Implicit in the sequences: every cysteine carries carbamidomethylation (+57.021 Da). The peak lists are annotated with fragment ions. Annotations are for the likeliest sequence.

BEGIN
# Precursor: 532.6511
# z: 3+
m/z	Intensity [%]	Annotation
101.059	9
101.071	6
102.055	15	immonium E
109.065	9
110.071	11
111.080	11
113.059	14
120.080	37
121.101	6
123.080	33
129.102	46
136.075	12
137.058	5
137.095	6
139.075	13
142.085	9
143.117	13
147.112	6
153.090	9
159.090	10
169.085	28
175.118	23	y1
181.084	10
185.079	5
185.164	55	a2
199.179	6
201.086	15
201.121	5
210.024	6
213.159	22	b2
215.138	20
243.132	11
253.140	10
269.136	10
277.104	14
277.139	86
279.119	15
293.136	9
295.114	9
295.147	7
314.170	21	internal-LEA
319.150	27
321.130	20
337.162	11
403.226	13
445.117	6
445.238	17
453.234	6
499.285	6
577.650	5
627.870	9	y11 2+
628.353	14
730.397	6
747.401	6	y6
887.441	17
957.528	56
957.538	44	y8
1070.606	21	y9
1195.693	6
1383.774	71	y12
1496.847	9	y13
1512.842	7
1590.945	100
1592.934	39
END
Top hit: VLEALLPLKSLEDR - 98%
Explained intensity: 25% | Bonds covered: 7 of 13 | From protein: Fatty acid synthase (Fasn, P19096)

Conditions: The study's record names Homo sapiens and Mus musculus. The proteins underwent trypsin digestion. The peak lists were processed by MaxQuant, which moves fragments of known charge to their 1+ m/z.